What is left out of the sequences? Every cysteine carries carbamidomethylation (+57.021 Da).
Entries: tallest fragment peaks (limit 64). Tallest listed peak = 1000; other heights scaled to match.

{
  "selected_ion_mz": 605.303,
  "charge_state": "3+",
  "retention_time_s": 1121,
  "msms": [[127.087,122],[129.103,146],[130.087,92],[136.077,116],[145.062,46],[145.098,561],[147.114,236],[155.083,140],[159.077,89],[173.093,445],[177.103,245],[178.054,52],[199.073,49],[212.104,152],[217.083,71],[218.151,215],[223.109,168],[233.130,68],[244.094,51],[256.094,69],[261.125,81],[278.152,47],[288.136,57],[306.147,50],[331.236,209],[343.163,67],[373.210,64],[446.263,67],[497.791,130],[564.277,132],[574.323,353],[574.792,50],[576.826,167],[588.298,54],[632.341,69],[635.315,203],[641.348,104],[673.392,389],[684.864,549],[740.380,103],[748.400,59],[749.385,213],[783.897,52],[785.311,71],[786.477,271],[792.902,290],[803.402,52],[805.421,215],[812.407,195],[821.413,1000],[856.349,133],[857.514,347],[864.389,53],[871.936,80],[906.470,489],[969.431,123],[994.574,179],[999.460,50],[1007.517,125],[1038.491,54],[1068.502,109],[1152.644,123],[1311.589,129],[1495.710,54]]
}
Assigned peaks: 147.114 -> y1 +K | 218.151 -> y2 +A | 331.236 -> y3 +L | 446.263 -> y4 +D | 574.323 -> y6 +GA | 673.392 -> y7 +V | 786.477 -> y8 +I | 857.514 -> y9 +A | 994.574 -> y10 +H | 497.791 -> y10^2+ | 1152.644 -> y12 +GT | 576.826 -> y12^2+ | 641.348 -> y13^2+ +E | 684.864 -> y14^2+ +S | 749.385 -> y15^2+ +E | 792.902 -> y16^2+ +S | 821.413 -> y17^2+ +G | 871.936 -> y18^2+ +T | 173.093 -> b2 +AT | 129.103 -> y1-H2O | 130.087 -> y1-NH3 | 632.341 -> y13-H2O^2+ | 740.380 -> y15-H2O^2+ | 783.897 -> y16-H2O^2+ | 812.407 -> y17-H2O^2+ | 155.083 -> b2-H2O | 212.104 -> b3-H2O | 145.098 -> a2 | 145.062 -> internal GS | 159.077 -> internal TG | 199.073 -> internal SE-H2O | 217.083 -> internal SE | 244.094 -> internal GAD | 343.163 -> internal VGAD
Suggested sequence: ATGSESEGTHAIVGADLAK
Estimated confidence: 50%
Could also be: ATGSESEGTHALVGADLAK, 50%
The I/L forms fit the peaks equally well.

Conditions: The specimen is from Candidatus Kuenenia stuttgartensis. Experimental condition: run type: fraction series; strain: CSTR1; material: cell extract; extract: size exclusion fraction F3 (0.5 mL); fraction: F3. The digesting enzyme was trypsin. The instrument was Orbitrap Fusion, and the fragmentation method was HCD.